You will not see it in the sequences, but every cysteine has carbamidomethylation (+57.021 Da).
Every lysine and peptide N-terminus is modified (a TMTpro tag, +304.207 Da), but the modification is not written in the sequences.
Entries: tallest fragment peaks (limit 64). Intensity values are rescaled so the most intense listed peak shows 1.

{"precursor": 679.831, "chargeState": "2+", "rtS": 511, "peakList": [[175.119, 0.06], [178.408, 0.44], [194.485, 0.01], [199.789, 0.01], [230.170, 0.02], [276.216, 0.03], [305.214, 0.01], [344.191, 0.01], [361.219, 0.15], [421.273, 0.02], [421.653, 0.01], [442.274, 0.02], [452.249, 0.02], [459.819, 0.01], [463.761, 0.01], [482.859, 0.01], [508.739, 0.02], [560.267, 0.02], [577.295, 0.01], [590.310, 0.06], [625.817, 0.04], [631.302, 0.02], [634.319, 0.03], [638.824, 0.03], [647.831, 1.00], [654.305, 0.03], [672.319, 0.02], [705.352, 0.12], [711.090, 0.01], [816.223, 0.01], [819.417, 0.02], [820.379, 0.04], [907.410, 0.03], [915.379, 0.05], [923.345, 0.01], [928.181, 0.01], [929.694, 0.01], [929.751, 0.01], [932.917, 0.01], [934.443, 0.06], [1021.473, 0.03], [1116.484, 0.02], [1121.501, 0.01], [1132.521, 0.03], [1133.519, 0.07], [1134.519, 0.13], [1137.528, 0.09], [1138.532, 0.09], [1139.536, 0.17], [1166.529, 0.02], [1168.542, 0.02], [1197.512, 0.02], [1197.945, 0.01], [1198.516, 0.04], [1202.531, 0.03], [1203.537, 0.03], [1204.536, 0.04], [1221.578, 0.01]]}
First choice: M[Oxidation]SDQTDSVR
Confidence in the match: high, 99%
Molecular formula: C47[13C]7H92N14[15N]2O22S
Calculated monoisotopic mass: 1357.6468 Da
Share of listed intensity explained: 50%
Bond coverage: 6 of 8
Species: Homo sapiens
Observed mass: 1357.647 Da
Order taken from the database: T5-D6, S7-V8
Annotated peaks:
  175.119 y1+
  305.214 cleaved tag
  344.191 y3-NH3+
  361.219 y3+
  452.249 b1+
  560.267 y5-NH3+
  577.295 y5+
  590.310 b3-CH4SO+
  647.831 prec-CH4SO++
  654.305 b3+
  705.352 y6+
  819.417 b5-CH4SO+
  820.379 y7+
  907.410 y8+
  934.443 b6-CH4SO+
  1021.473 b7-CH4SO+
  1166.529 b8-H2O+

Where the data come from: The sample derives from Homo sapiens. Sample details: strain: HCT116; material: cell lysate; extract: soluble fraction after 48-58 °C heat gradient; multiplexed treatments: water control, O-acetyl-ADP-ribose, ADP-ribose, nicotinamide, NAD, AMP (1 mM each). The digestion used trypsin. Spectra were recorded on Orbitrap Fusion Lumos using HCD fragmentation.